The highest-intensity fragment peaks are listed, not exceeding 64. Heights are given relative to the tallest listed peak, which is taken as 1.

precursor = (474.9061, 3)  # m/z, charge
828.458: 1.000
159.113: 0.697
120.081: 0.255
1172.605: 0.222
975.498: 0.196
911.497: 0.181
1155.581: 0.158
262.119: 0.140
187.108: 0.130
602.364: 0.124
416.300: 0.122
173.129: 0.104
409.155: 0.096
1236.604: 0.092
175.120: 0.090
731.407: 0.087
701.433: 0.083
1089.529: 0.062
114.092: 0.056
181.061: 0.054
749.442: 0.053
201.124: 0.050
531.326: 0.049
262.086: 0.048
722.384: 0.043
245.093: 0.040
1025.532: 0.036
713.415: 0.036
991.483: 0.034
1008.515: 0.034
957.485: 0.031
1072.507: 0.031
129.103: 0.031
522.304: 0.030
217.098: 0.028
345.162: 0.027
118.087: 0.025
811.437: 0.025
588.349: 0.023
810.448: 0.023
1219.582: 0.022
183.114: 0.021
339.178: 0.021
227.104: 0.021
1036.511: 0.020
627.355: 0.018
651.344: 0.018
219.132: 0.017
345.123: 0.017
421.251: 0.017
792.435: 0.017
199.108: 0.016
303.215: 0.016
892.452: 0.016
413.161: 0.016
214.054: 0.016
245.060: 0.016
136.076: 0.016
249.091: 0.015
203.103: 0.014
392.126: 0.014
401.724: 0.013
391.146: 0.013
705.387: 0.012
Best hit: SVFNM[+15.9949]PEADLKR, very high
Formula: C61H99N17O20S
Calculated monoisotopic mass: 1421.6973 Da
Share of listed intensity explained: 75%
Bonds covered: 10 of 11
Protein match: Sodium/potassium/calcium exchanger 5 (SLC24A5, Q71RS6)
Location: 294-305
Protein's organism: Homo sapiens
Precursor neutral mass: 1421.696 Da
Interpreted peaks:
120.081 immonium F
159.113 a2
175.120 y1
187.108 b2
199.108 internal PE-CO
227.104 internal PE
262.086 internal NM[+15.9949]
262.119 internal FN
303.215 y2
409.155 internal FNM[+15.9949]
416.300 y3
531.326 y4
602.364 y5
731.407 y6
810.448 y7-H2O
811.437 y7-NH3
828.458 y7
911.497 y8-CH4SO
957.485 y8-H2O
975.498 y8
1072.507 y9-NH3
1089.529 y9
1172.605 y10-CH4SO
1219.582 y10-NH3
1236.604 y10

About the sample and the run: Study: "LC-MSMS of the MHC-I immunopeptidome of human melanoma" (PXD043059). Origin (species): Homo sapiens. Recorded for this sample: extract: MHC class I immunoprecipitated peptides. Data were acquired on peptides that had not been treated with a protease. Note that the instrument was orbitrap.